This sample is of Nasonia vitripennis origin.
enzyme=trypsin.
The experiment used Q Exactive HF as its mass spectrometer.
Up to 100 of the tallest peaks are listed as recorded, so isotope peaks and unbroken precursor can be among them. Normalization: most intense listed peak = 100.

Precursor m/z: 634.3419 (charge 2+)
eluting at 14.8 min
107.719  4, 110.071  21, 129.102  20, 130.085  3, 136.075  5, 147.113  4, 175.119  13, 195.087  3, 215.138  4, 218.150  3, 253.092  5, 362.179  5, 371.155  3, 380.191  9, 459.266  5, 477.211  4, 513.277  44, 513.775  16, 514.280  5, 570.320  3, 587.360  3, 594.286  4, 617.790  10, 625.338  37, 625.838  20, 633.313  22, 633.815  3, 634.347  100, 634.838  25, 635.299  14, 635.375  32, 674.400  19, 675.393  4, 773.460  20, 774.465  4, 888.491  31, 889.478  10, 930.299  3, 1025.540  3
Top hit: EIHDVSKGNLR (firm, 99%)
Modified residues: none; Calculated monoisotopic mass: 1266.6680 Da; Precursor mass error: +0.9 ppm; Bond coverage: 7 of 10; Species: Nasonia vitripennis; Precursor neutral mass: 1266.669 Da
Marked peaks: 175.119 y1, 459.266 y4, 587.360 y5, 773.460 y7, 888.491 y8, 1025.540 y9, 513.277 y9(2+), 380.191 b3, 594.286 b5, 362.179 b3-H2O, 477.211 b4-H2O, 215.138 a2, 625.338 p-H2O(2+), 253.092 internal HD, 110.071 immonium H, 513.775 y9(2+) isotope, 514.280 y9(2+) 2nd isotope, 625.838 p-H2O(2+) isotope, 774.465 y7 isotope